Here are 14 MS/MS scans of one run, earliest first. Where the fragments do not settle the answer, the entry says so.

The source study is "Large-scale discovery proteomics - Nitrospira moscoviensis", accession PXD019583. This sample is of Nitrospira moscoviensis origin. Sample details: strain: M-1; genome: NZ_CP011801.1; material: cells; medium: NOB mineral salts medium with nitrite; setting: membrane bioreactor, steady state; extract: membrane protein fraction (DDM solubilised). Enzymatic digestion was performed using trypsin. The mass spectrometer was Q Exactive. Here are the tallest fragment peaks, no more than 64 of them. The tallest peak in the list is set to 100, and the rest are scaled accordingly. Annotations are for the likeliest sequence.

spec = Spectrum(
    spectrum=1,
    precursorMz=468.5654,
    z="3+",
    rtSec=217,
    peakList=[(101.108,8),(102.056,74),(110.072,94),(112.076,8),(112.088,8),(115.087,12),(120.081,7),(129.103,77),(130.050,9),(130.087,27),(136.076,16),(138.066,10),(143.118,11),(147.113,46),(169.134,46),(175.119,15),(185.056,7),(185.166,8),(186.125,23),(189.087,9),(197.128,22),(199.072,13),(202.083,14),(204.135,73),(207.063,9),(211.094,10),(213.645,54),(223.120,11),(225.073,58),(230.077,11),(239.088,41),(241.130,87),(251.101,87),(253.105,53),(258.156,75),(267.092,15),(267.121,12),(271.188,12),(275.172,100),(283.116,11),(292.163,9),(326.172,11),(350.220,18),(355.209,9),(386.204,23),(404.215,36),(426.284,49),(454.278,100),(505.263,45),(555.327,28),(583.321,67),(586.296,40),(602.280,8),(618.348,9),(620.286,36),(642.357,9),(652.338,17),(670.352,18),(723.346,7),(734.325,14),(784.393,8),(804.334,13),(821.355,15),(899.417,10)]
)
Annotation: -
Best hit: unidentified

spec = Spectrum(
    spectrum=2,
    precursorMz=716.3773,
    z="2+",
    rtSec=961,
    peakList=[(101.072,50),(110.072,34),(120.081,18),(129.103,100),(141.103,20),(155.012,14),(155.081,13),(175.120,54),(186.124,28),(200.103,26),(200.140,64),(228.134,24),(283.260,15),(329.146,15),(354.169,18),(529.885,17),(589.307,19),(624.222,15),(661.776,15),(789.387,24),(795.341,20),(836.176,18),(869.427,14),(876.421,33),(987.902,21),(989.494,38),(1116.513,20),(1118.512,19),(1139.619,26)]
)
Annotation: -
Best hit: not identified

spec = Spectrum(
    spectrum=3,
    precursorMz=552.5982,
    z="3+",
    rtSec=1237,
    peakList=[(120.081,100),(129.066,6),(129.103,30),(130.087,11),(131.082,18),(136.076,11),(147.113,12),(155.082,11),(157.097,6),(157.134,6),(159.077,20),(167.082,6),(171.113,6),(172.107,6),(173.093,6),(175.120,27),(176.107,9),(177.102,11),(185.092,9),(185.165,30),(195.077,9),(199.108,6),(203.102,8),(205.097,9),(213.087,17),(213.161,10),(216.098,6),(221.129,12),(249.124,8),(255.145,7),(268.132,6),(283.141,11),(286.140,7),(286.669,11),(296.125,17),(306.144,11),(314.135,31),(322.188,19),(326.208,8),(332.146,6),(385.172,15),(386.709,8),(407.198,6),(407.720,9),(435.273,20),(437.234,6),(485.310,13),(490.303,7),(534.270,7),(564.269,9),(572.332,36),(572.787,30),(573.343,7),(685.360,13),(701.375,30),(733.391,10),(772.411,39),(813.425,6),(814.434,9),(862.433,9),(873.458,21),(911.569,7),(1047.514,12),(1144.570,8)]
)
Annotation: -
Best hit: no peptide assigned

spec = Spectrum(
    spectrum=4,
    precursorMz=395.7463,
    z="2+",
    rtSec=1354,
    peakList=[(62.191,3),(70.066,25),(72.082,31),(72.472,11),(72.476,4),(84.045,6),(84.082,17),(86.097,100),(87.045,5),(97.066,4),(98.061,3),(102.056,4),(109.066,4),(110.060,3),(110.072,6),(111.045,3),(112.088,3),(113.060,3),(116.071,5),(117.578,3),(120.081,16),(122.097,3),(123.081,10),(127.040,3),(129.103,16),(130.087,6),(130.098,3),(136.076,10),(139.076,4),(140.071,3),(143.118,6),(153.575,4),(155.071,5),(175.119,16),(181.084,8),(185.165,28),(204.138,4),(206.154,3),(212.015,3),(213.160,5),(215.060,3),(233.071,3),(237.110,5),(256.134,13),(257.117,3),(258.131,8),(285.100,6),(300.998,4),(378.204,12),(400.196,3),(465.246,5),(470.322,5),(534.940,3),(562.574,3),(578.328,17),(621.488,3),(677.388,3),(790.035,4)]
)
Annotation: -
Best hit: unassigned

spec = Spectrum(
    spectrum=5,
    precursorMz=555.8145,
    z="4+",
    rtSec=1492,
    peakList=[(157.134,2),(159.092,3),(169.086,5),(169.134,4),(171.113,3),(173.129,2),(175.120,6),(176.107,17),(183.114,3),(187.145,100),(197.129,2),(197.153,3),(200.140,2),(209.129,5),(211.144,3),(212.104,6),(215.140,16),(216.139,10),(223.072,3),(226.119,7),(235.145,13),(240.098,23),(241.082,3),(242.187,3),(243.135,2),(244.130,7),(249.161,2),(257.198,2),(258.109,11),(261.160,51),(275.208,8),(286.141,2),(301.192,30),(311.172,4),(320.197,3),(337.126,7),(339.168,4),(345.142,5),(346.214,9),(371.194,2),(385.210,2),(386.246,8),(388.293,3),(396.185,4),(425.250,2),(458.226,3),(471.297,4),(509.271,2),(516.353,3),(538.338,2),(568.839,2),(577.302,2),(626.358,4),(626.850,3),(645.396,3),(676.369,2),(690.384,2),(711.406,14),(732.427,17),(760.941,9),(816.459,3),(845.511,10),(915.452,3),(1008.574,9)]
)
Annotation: -
Best hit: no confident match

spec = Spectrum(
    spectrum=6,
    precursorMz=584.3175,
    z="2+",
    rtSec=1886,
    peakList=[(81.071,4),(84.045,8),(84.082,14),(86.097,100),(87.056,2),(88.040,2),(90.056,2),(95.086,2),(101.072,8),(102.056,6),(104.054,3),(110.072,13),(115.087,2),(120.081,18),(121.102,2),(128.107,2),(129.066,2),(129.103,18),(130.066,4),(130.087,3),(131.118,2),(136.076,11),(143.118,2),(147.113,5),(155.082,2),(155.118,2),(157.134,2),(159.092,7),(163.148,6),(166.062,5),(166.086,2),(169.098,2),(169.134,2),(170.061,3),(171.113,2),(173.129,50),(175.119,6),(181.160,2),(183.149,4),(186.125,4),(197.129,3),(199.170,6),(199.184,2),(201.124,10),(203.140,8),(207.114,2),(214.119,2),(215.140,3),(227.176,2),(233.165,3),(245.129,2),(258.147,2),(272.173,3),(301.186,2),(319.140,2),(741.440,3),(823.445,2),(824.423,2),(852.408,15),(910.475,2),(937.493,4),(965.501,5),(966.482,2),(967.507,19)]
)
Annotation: -
Best hit: unknown

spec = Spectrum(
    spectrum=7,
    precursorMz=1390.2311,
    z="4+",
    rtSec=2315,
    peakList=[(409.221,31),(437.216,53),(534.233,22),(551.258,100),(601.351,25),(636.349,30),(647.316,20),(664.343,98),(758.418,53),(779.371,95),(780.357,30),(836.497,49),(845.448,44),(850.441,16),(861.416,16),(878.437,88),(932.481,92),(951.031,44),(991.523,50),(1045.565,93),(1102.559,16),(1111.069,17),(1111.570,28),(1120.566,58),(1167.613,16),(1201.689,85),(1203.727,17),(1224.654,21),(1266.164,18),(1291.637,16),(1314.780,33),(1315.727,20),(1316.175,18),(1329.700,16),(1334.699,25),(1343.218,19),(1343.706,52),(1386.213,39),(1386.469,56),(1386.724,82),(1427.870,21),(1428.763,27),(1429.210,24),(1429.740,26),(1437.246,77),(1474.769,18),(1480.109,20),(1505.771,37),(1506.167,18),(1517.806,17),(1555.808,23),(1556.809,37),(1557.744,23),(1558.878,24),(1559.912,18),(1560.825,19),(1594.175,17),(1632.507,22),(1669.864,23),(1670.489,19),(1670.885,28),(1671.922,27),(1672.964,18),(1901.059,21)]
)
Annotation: -
Best hit: unidentified

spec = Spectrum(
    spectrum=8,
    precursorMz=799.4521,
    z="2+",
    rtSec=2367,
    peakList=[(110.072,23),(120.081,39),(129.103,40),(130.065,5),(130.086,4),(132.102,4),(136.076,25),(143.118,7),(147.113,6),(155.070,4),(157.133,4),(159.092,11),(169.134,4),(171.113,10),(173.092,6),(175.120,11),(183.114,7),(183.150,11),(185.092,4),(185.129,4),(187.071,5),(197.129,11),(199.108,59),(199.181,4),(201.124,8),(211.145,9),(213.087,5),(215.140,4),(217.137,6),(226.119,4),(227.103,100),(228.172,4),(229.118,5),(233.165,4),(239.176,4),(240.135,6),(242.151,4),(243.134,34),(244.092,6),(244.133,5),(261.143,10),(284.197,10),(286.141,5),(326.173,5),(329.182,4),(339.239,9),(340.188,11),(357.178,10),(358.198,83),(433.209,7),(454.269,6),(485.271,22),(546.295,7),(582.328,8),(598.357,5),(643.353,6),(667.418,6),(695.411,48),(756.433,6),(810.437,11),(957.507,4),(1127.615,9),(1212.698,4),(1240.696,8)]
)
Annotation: -
Best hit: none found

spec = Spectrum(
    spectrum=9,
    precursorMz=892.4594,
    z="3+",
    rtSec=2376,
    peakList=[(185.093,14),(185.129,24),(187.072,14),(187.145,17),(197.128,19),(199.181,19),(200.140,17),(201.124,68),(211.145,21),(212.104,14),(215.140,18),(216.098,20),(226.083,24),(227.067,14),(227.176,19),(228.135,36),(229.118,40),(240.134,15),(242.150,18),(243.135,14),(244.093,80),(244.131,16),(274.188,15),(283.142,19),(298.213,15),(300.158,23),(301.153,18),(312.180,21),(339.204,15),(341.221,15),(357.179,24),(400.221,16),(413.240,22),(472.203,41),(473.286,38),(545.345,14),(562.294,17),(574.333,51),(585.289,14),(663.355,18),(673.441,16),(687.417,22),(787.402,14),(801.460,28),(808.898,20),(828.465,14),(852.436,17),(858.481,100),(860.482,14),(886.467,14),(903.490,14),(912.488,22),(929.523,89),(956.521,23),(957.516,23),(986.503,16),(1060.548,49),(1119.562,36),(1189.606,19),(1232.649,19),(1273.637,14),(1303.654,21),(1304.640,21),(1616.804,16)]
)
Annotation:
* 274.188 = y2 +VR
* 473.286 = y4 +AQ
* 574.333 = y5 +T
* 687.417 = y6 +L
* 801.460 = y7 +N
* 858.481 = y8 +G
* 929.523 = y9 +A
* 1060.548 = y10 +M
* 1189.606 = y11 +E
* 1303.654 = y12 +N
* 244.131 = b3 +GVS
* 301.153 = b4 +G
* 400.221 = b5 +V
* 956.521 = b9
* 1273.637 = b12 +TES
* 912.488 = y9-NH3
* 283.142 = b4-H2O
* 585.289 = b11-NH3^2
* 886.467 = p-H2O^3
Best hit: GVSGVWKELTESVNEMAGNLTAQVR
Certainty: high, 99%
Chemical formula: C114H187N33O39S
Precursor mass error: +6.7 ppm
Share of listed intensity explained: 37%

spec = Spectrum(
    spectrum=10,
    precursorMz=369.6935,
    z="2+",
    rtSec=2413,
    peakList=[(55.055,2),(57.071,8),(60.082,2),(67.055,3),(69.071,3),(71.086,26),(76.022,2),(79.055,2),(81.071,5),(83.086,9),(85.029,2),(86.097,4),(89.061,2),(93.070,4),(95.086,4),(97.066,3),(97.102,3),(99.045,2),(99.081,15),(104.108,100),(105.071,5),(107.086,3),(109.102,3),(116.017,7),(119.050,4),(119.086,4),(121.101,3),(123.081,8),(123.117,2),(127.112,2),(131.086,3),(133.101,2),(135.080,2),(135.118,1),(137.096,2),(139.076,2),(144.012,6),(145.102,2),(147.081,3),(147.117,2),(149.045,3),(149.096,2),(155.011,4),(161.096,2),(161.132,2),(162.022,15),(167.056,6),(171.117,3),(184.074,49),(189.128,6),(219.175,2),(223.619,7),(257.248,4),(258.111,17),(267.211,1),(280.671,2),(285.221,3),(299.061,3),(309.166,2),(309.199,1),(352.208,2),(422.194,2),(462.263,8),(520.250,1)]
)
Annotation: -
Best hit: not identified

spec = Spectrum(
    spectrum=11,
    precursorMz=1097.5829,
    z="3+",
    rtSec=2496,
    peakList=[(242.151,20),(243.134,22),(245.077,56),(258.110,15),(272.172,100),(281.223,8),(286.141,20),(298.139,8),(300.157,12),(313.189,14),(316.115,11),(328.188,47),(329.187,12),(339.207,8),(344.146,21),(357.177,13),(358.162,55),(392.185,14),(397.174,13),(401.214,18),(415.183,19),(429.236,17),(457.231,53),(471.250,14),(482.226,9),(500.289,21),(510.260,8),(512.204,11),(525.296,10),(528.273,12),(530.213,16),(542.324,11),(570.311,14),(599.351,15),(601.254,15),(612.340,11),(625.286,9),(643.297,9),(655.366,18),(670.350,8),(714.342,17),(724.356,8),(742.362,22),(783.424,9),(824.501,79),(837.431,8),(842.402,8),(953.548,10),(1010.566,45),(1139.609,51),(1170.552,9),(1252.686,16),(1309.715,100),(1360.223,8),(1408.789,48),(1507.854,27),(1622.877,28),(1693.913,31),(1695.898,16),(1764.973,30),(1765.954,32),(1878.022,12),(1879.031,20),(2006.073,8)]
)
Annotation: -
Best hit: no confident match

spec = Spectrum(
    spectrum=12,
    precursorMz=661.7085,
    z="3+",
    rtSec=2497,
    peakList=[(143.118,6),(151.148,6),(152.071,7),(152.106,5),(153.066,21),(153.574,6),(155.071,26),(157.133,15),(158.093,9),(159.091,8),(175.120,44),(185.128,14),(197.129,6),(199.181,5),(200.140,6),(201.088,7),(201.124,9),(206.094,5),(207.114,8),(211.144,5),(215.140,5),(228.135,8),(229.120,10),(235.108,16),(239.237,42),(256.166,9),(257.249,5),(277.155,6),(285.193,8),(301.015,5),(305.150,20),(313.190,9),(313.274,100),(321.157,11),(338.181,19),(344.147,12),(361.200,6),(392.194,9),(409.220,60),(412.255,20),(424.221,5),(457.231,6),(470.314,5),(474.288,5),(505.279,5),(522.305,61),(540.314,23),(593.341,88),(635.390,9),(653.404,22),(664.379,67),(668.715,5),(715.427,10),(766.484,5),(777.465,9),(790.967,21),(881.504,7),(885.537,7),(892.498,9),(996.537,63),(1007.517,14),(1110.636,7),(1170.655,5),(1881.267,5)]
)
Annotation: -
Best hit: unknown

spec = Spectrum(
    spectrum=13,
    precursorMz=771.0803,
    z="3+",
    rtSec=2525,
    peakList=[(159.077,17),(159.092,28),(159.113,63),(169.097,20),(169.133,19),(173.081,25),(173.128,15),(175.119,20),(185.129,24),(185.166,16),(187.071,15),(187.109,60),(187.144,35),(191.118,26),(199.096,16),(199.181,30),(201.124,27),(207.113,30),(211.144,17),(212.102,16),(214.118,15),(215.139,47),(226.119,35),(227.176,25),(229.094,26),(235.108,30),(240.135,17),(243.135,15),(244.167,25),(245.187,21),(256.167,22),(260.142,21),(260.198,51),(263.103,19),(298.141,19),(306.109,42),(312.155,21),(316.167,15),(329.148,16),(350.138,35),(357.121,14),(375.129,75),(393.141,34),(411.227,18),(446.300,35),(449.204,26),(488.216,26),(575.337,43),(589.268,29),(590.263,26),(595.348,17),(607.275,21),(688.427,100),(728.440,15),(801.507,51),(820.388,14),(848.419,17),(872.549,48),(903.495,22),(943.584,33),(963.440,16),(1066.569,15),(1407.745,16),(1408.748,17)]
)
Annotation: -
Best hit: unassigned

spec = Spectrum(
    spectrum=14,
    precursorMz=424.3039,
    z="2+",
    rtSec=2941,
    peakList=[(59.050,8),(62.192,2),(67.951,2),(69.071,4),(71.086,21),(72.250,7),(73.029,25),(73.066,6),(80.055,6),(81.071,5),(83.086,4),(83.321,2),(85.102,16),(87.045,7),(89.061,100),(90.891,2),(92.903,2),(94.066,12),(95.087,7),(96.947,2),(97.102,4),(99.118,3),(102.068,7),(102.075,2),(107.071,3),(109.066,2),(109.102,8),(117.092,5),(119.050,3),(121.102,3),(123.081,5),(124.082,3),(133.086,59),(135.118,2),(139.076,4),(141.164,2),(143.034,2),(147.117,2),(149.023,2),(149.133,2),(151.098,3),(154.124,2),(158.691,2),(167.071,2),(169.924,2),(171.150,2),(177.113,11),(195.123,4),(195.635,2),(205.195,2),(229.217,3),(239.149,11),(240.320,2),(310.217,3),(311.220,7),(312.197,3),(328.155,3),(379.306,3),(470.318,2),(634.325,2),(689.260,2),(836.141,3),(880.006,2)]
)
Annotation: -
Best hit: unknown